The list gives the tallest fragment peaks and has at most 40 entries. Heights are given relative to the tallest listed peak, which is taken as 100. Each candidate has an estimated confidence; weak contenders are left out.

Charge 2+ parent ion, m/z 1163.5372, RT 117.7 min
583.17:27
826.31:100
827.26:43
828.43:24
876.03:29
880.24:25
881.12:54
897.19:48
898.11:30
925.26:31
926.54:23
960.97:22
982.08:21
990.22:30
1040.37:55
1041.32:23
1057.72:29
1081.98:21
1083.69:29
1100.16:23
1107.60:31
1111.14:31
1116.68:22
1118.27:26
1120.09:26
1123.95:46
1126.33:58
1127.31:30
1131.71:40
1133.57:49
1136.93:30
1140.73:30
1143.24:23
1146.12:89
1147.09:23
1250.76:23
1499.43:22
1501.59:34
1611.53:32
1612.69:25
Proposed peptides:
#1 AWNDDILDETLDVGWNFFR (90%)
Precursor error: -4.5 ppm; Share of listed intensity explained: 24%; Backbone bonds with an ion: 4 of 18; Measured neutral mass: 2325.060 Da
What each peak is:
583.17:27 <y(4)>
826.31:100 <y(6)>
827.26:43 <y(6) isotope>
828.43:24 <unknown>
876.03:29 <unknown>
880.24:25 <unknown>
881.12:54 <unknown>
897.19:48 <unknown>
898.11:30 <unknown>
925.26:31 <y(7) or b(8)-H2O>
926.54:23 <unknown>
960.97:22 <unknown>
982.08:21 <unknown>
990.22:30 <unknown>
1040.37:55 <y(8)>
1041.32:23 <y(8) isotope>
1057.72:29 <unknown>
1081.98:21 <unknown>
1083.69:29 <unknown>
1100.16:23 <unknown>
1107.60:31 <unknown>
1111.14:31 <unknown>
1116.68:22 <unknown>
1118.27:26 <unknown>
1120.09:26 <unknown>
1123.95:46 <unknown>
1126.33:58 <unknown>
1127.31:30 <unknown>
1131.71:40 <unknown>
1133.57:49 <unknown>
1136.93:30 <unknown>
1140.73:30 <unknown>
1143.24:23 <unknown>
1146.12:89 <unknown>
1147.09:23 <unknown>
1250.76:23 <unknown>
1499.43:22 <unknown>
1501.59:34 <unknown>
1611.53:32 <y(13)>
1612.69:25 <y(13) isotope>

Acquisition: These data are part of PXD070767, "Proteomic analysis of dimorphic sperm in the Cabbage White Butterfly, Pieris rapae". The sample was obtained from Pieris rapae rapae. Experimental condition: health: wild-caught adult male. Proteins were proteolysed with trypsin. Fragmentation by CID; spectra measured on Orbitrap Fusion Lumos. Fragment tolerance: 0.5 m/z.